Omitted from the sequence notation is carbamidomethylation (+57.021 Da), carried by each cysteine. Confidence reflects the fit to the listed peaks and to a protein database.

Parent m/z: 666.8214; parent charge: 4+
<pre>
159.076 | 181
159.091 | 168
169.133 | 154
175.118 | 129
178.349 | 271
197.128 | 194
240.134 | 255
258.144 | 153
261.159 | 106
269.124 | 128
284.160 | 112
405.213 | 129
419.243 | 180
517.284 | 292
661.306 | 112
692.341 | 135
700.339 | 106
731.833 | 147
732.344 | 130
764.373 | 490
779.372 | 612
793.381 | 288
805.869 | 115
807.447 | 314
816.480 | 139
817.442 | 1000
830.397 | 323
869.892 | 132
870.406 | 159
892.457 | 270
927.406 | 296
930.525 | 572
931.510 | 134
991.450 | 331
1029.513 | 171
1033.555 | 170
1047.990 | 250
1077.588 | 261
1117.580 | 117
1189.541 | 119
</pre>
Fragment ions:
ion	m/z
y1	175.12
y3	419.24
y6	692.34
y7	779.37
y8	892.46
y9	1029.51
y10	1189.54
y12²⁺	731.83
y14²⁺	869.89
y15²⁺	927.41
y16²⁺	991.45
y16³⁺	661.31
y17²⁺	1047.99
y19³⁺	764.37
y20³⁺	793.38
b2	159.08
b3-H2O	269.12
PV-CO internal	169.13
PV internal	197.13
SPV internal	284.16
Candidate peptides:
1) GTQSPVIKDEFCLCHLSTGDMLR [secure, 99%]
Modified residues: only the fixed ones; Calculated mass: 2663.2506 Da; Intensity explained: 47%; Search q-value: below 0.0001; Order not fixed by the main ion series: G1-T2, P5-V6, E10-F11, C12-L13, T18-D20, M21-L22

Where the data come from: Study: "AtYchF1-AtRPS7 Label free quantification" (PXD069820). The sample analysed here came from Arabidopsis thaliana. The sample: material: whole seedlings; time: 11 days old. Proteins were proteolysed with trypsin. Instrument: Orbitrap Fusion Lumos; fragmentation: HCD.